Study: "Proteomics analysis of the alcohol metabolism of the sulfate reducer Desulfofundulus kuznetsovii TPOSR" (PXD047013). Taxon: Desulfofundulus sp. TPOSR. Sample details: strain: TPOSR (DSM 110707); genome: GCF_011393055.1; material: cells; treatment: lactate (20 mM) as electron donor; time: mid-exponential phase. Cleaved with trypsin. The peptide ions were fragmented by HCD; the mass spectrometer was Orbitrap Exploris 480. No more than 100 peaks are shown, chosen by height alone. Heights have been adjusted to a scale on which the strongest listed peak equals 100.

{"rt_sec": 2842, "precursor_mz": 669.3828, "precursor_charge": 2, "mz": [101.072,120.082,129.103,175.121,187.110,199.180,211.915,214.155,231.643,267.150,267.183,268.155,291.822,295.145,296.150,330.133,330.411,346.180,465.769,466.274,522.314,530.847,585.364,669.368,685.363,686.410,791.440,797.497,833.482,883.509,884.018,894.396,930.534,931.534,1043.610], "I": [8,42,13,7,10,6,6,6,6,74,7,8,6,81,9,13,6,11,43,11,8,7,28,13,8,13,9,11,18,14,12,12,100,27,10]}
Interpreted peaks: 120.082 = immonium F, 129.103 = y1-H2O, 267.150 = a2, 268.155 = a2 13C, 295.145 = b2, 296.150 = b2 13C, 346.180 = internal-PFT, 465.769 = y8^2+, 466.274 = y8^2+ 13C, 522.314 = y9^2+, 585.364 = y5, 686.410 = y6, 833.482 = y7, 930.534 = y8, 931.534 = y8 13C, 1043.610 = y9
Suggested sequence: FFLPFTPELVK
Conf.: confident, 99%
Formula: C69H100N12O15; Precursor mass error: +5.9 ppm; Intensity explained: 75%; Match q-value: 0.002; From protein: 4Fe-4S ferredoxin-type domain-containing protein (SAMN02745219_02390, A0A1M6IPT0); Protein positions: 64-74; Neutral mass: 1336.751 Da